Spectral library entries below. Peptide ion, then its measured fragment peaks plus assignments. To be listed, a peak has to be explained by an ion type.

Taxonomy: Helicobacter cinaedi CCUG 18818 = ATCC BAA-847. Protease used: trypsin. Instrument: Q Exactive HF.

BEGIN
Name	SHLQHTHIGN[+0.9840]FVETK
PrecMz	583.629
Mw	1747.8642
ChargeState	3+
225.098 ; intensité 100.00 b2
129.102 ; intensité 72.83 y1-H2O
110.071 ; intensité 66.06 H immonium
147.113 ; intensité 44.85 y1
248.161 ; intensité 42.40 y2
795.391 ; intensité 30.14 y7
130.086 ; intensité 28.32 y1-NH3
623.340 ; intensité 27.64 y5
563.774 ; intensité 25.99 b10^2
338.183 ; intensité 21.94 b3
637.307 ; intensité 18.68 b11^2
908.464 ; intensité 18.34 y8
359.191 ; intensité 15.64 y3-H2O
421.204 ; intensité 14.15 b7^2
762.890 ; intensité 12.98 y13^2
377.202 ; intensité 12.51 y3
197.103 ; intensité 11.85 a2
102.055 ; intensité 10.33 E immonium
251.151 ; intensité 10.32 internal-HL
223.155 ; intensité 10.14 internal-HL-CO
704.351 ; intensité 9.40 b6
230.150 ; intensité 9.21 y2-H2O
120.081 ; intensité 8.61 F immonium
412.202 ; intensité 6.98 b7-H2O^2
END
Reliability: confident, 98%

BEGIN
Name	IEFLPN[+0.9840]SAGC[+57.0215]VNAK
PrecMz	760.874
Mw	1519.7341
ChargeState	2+
243.134 ; intensité 100.00 b2
1018.462 ; intensité 75.10 y10
390.202 ; intensité 48.10 b3
509.734 ; intensité 29.22 y10^2
806.381 ; intensité 23.58 y8
921.408 ; intensité 21.20 y9
215.139 ; intensité 19.02 a2
120.081 ; intensité 15.09 F immonium
233.164 ; intensité 10.47 internal-FL-CO
1000.453 ; intensité 9.12 y10-H2O
1001.441 ; intensité 9.03 y10-NH3
129.102 ; intensité 8.75 y1-H2O
648.315 ; intensité 8.12 y6
332.194 ; intensité 6.06 y3
277.118 ; intensité 5.25 internal-EF
147.113 ; intensité 5.24 y1
274.104 ; intensité 4.69 internal-N[+0.9840]SA
588.208 ; intensité 4.32 internal-PN[+0.9840]SAGC[+57.0215]
431.265 ; intensité 3.45 y4
256.093 ; intensité 3.37 internal-N[+0.9840]SA-H2O
261.159 ; intensité 3.12 internal-FL
213.088 ; intensité 3.00 internal-PN[+0.9840]
END
Reliability: probable, 95%

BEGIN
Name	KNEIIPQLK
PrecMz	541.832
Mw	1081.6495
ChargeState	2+
129.102 ; intensité 100.00 y1-H2O
485.309 ; intensité 59.57 y4
226.118 ; intensité 29.88 b2-NH3
147.113 ; intensité 25.34 y1
130.086 ; intensité 20.73 y1-NH3
598.381 ; intensité 17.63 y5
954.572 ; intensité 13.21 y8
339.202 ; intensité 12.59 b6-H2O^2
260.197 ; intensité 10.50 y2
357.177 ; intensité 9.68 internal-NEI
840.510 ; intensité 8.50 y7
823.464 ; intensité 7.69 b7
711.474 ; intensité 5.84 y6
533.312 ; intensité 5.78 p-NH3^2
355.164 ; intensité 5.36 b3-NH3
581.331 ; intensité 5.26 b5-NH3
468.246 ; intensité 4.46 b4-NH3
371.229 ; intensité 4.21 y3-NH3
101.071 ; intensité 3.94 Q immonium
102.055 ; intensité 3.92 E immonium
END
Reliability: confident, 99%

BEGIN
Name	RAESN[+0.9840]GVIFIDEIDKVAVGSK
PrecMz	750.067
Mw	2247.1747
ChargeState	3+
828.421 ; intensité 100.00 b8
715.337 ; intensité 90.33 b7
120.081 ; intensité 70.90 F immonium
975.488 ; intensité 55.32 b9
559.246 ; intensité 48.78 b5
1160.616 ; intensité 35.64 y11
803.467 ; intensité 27.66 y8
616.267 ; intensité 26.39 b6
215.139 ; intensité 25.34 internal-EI-CO
291.166 ; intensité 24.54 y3
800.426 ; intensité 22.01 a8
461.271 ; intensité 21.92 y5
687.344 ; intensité 19.80 a7
129.102 ; intensité 19.70 y1-H2O
233.165 ; intensité 15.44 internal-IF-CO
560.341 ; intensité 15.30 y6
1203.594 ; intensité 15.00 b11
916.548 ; intensité 14.23 y9
1273.703 ; intensité 13.01 y12
947.499 ; intensité 12.95 a9
243.134 ; intensité 12.79 internal-EI
376.187 ; intensité 12.20 internal-FID
147.113 ; intensité 10.97 y1
1045.591 ; intensité 10.93 y10
1332.645 ; intensité 10.82 b12
261.159 ; intensité 10.49 internal-IF
358.162 ; intensité 9.98 internal-IDE
390.236 ; intensité 9.84 y4
414.713 ; intensité 9.48 b8^2
245.077 ; intensité 8.97 internal-DE
130.086 ; intensité 8.29 y1-NH3
234.145 ; intensité 7.87 y2
580.812 ; intensité 7.67 y11^2
229.118 ; intensité 7.59 internal-ID
1420.762 ; intensité 7.30 y13
201.124 ; intensité 7.08 internal-ID-CO
523.297 ; intensité 6.26 y10^2
710.885 ; intensité 6.18 y13^2
1560.769 ; intensité 6.11 b14
1142.592 ; intensité 5.89 y11-H2O
637.358 ; intensité 5.86 y12^2
505.230 ; intensité 5.83 internal-FIDE
END
Reliability: probable, 95%

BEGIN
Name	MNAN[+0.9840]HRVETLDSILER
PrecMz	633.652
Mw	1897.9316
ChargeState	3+
734.400 ; intensité 100.00 y12^2
104.053 ; intensité 28.93 M immonium
617.363 ; intensité 27.51 y5
827.430 ; intensité 17.77 y14^2
732.389 ; intensité 17.42 y6
175.119 ; intensité 15.65 y1
246.091 ; intensité 15.06 b2
791.910 ; intensité 12.37 y13^2
884.455 ; intensité 11.19 y15^2
946.526 ; intensité 9.30 y8
110.072 ; intensité 8.99 H immonium
725.887 ; intensité 7.59 y12-NH3^2
665.871 ; intensité 6.71 y11^2
1174.627 ; intensité 6.38 y10
417.246 ; intensité 6.33 y3
875.450 ; intensité 6.24 y15-H2O^2
657.352 ; intensité 6.11 y11-NH3^2
845.468 ; intensité 5.93 y7
229.064 ; intensité 5.19 b2-NH3
158.093 ; intensité 5.08 y1-NH3
725.391 ; intensité 4.45 y12-H2O^2
818.429 ; intensité 4.33 y14-H2O^2
783.406 ; intensité 4.03 y13-NH3^2
END
Reliability: confident, 99%